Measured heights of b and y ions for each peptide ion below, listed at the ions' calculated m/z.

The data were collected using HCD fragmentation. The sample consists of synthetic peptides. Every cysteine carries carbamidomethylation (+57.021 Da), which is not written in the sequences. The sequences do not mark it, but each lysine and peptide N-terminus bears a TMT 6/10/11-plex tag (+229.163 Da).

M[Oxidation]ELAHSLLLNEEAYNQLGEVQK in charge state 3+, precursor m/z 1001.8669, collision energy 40
376.276 55 y1
377.206 3 b1
414.218 57 b5(2+)
457.734 100 b6(2+)
504.334 54 y2
506.248 15 b2
514.276 34 b7(2+)
570.818 30 b8(2+)
603.403 36 y3
619.332 20 b3
627.360 18 b9(2+)
684.381 6 b10(2+)
690.369 66 b4
732.445 12 y4
748.903 6 b11(2+)
789.467 62 y5
813.424 4 b12(2+)
827.428 12 b5
902.551 26 y6
914.460 9 b6
1027.544 6 b7
1030.609 7 y7
1140.628 6 b8
1144.652 11 y8
1253.713 2 b9
1307.716 5 y9
1378.753 3 y10

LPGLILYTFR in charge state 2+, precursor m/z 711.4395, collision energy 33
175.119 10 y1
322.187 2 y2
343.254 85 b1
423.235 2 y3
440.307 1 b2
497.328 1 b3
540.316 4 y9(2+)
586.298 3 y4
610.413 6 b4
699.382 5 y5
723.497 11 b5
812.466 4 y6
836.581 9 b6
925.551 2 y7
982.572 4 y8
999.644 4 b7
1079.625 100 y9
1100.692 2 b8

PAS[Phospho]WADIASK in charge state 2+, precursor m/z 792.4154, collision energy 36
327.223 8 b1
376.276 100 y1
398.260 28 b2
463.308 29 y2
534.345 35 y3
647.429 41 y4
762.456 17 y5
833.493 18 y6
1019.572 7 y7

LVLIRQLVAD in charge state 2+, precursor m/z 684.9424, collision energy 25
205.082 5 y2
304.150 3 y3
343.254 26 b1
412.800 7 b5(2+)
442.323 12 b2
476.829 5 b6(2+)
533.371 14 b7(2+)
545.293 3 y5
555.407 7 b3
582.905 71 b8(2+)
618.424 100 b9(2+)
668.491 6 b4
701.394 4 y6
814.478 5 y7
824.592 3 b5
927.562 7 y8
1026.631 11 y9
1065.735 2 b7
1164.803 1 b8

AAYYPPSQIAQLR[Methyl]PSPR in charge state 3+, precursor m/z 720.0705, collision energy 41
175.119 14 y1
272.172 9 y2
301.207 33 b1
313.690 1 y5(2+)
359.204 2 y3
372.244 60 b2
456.257 31 y4
469.780 2 y8(2+)
526.322 1 y9(2+)
535.308 100 b3
590.352 2 y10(2+)
633.867 1 y11(2+)
682.394 9 y12(2+)
698.371 85 b4
730.920 30 y13(2+)
795.424 2 b5
812.452 7 y14(2+)
893.984 2 y15(2+)
929.502 2 y16(2+)
938.553 2 y8
979.509 3 b7
992.546 2 b16(2+)
1051.637 1 y9
1107.567 3 b8
1363.781 4 y12
1460.833 5 y13

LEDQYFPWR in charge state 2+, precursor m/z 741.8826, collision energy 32
175.119 45 y1
343.254 24 b1
361.198 2 y2
458.251 26 y3
472.297 20 b2
587.324 100 b3
605.319 12 y4
715.382 33 b4
768.383 8 y5
878.446 60 b5
896.441 92 y6
1011.468 21 y7
1025.514 74 b6
1122.567 5 b7
1140.511 28 y8
1308.646 16 b8

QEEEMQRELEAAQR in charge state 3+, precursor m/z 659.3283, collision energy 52
175.119 100 y1
303.178 8 y2
358.229 61 b1
374.215 9 y3
445.252 31 y4
487.271 61 b2
574.294 9 y5
580.782 5 b7(2+)
616.314 48 b3
645.303 4 b8(2+)
687.378 10 y6
745.357 40 b4
816.421 4 y7
876.397 5 b5
1004.456 4 b6

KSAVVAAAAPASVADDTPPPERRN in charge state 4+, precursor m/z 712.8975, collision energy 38
133.061 1 y1
223.135 14 y3(2+)
289.162 4 y2
294.218 4 b1(2+)
337.734 10 b2(2+)
373.252 54 b3(2+)
384.709 3 y6(2+)
422.786 84 b4(2+)
433.236 27 y7(2+)
445.263 10 y3
472.321 74 b5(2+)
483.759 61 y8(2+)
507.839 89 b6(2+)
541.273 40 y9(2+)
543.358 100 b7(2+)
578.876 93 b8(2+)
587.428 3 b1
598.786 2 y10(2+)
612.306 1 y18(3+)
614.395 76 b9(2+)
634.305 4 y11(2+)
671.358 2 y5
674.460 2 b2
683.839 2 y12(2+)
698.440 6 b11(2+)
727.355 6 y13(2+)
741.956 6 b12(2+)
745.497 5 b3
762.874 4 y14(2+)
768.411 4 y6
811.400 21 y15(2+)
844.566 8 b4
846.919 6 y16(2+)
865.464 6 y7
882.437 7 y17(2+)
884.522 2 b15(2+)
917.956 7 y18(2+)
942.036 2 b16(2+)
943.634 5 b5
953.474 9 y19(2+)
966.512 7 y8
1003.008 5 y20(2+)
1014.671 4 b6
1052.543 2 y21(2+)
1081.538 2 y9
1085.708 5 b7
1156.745 8 b8
1227.782 10 b9

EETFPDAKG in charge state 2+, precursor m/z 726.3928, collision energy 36
359.213 37 b1
433.297 18 y2
488.255 43 b2
504.334 100 y3
589.303 66 b3
619.361 8 y4
688.877 8 b8(2+)
716.414 90 y5
736.371 63 b4
833.424 4 b5
863.482 26 y6
948.451 70 b6
964.530 21 y7
1019.488 11 b7
1093.573 22 y8

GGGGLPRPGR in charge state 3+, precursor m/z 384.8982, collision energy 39
165.100 3 y3(2+)
175.119 26 y1
232.140 4 y2
287.192 2 b1
291.677 12 y5(2+)
329.193 54 y3
344.213 4 b2
348.219 1 y6(2+)
376.730 1 y7(2+)
401.235 21 b3
405.241 3 y8(2+)
412.751 4 b7(2+)
433.751 8 y9(2+)
458.256 100 b4
571.340 16 b5
582.347 4 y5
866.495 1 y9

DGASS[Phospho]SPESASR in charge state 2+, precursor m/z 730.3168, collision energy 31
175.119 76 y1
262.151 20 y2
333.188 12 y3
345.197 100 b1
402.219 23 b2
420.220 82 y4
473.256 57 b3
560.288 31 b4
646.315 72 y6
733.348 93 y7
1115.437 18 y11